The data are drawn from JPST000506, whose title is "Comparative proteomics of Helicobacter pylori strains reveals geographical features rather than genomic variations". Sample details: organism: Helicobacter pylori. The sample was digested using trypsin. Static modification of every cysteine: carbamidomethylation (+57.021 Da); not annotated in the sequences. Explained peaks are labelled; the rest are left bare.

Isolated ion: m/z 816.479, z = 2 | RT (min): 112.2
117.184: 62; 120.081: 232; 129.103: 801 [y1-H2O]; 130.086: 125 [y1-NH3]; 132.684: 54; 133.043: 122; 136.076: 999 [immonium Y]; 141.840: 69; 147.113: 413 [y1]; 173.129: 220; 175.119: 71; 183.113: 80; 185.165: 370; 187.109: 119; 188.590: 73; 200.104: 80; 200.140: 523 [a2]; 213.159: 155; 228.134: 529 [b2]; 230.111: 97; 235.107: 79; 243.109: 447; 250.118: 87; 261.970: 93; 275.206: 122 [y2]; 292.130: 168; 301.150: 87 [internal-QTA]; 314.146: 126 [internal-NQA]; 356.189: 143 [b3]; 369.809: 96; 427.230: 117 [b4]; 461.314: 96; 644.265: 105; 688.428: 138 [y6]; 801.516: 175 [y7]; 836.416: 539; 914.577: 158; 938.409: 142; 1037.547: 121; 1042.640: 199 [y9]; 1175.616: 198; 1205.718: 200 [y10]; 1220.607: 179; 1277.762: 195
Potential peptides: {"LNQAYQILQTALKK": "55%", "INQAYQILQTALKK": "40%"}